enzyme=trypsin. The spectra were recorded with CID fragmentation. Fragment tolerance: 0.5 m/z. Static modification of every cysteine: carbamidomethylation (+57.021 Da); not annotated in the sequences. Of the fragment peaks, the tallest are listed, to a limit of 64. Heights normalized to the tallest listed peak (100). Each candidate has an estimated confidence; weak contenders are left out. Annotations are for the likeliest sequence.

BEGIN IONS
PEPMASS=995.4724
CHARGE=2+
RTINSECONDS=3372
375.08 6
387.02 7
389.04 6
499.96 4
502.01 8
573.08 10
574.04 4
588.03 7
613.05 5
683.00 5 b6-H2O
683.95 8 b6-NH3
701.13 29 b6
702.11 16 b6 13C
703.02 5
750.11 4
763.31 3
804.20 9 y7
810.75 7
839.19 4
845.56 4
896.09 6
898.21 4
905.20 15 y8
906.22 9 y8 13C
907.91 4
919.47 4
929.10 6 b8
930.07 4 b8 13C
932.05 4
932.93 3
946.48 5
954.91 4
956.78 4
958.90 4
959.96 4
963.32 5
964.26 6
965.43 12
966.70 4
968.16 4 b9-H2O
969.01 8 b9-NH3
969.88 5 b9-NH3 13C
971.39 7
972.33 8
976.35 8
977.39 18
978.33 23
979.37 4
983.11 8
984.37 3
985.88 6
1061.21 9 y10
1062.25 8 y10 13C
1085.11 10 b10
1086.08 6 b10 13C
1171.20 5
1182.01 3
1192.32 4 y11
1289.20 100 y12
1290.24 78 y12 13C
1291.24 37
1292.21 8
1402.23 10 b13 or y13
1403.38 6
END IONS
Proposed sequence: AQDCLLPMGVTSENVAER [0.99]
Mods: only the fixed ones; Chemical formula: C81H136N24O30S2; Monoisotopic mass: 1988.9296 Da; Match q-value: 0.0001; Residues the ladder does not order: A1-L6, G9-V10, S12-R18